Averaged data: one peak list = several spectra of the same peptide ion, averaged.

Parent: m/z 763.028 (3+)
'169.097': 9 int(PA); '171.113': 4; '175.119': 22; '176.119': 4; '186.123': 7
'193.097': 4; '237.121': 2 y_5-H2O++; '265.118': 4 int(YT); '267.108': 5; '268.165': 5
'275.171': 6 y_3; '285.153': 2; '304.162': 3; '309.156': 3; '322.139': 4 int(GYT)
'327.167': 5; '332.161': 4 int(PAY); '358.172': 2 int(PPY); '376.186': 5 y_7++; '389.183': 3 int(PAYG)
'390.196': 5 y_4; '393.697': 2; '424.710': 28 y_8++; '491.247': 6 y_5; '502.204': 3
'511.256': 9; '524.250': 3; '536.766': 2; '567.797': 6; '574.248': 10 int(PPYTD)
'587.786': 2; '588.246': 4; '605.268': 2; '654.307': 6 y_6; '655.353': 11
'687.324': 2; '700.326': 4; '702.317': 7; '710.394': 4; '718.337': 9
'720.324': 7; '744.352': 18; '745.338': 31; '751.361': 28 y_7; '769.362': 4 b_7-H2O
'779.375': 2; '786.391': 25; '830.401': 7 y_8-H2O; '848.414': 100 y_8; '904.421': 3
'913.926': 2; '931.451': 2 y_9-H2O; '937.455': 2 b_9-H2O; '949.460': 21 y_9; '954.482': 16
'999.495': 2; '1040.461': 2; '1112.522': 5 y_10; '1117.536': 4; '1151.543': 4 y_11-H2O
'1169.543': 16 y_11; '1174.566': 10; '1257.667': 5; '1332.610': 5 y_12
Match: VKAQGDM[+57.0215]PAYGYTPPYTDGAK
Conf.: 40%
Competing matches: [+57.0215]-VKAQGDMPAYGYTPPYTDGAK - 35%; VK[+57.0215]AQGDMPAYGYTPPYTDGAK - 20%; VKAQGD[+57.0215]MPAYGYTPPYTDGAK - 5%
Too few site-determining ions to place the modification firmly.

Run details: The specimen is from Escherichia coli. Fragmentation mode: HCD.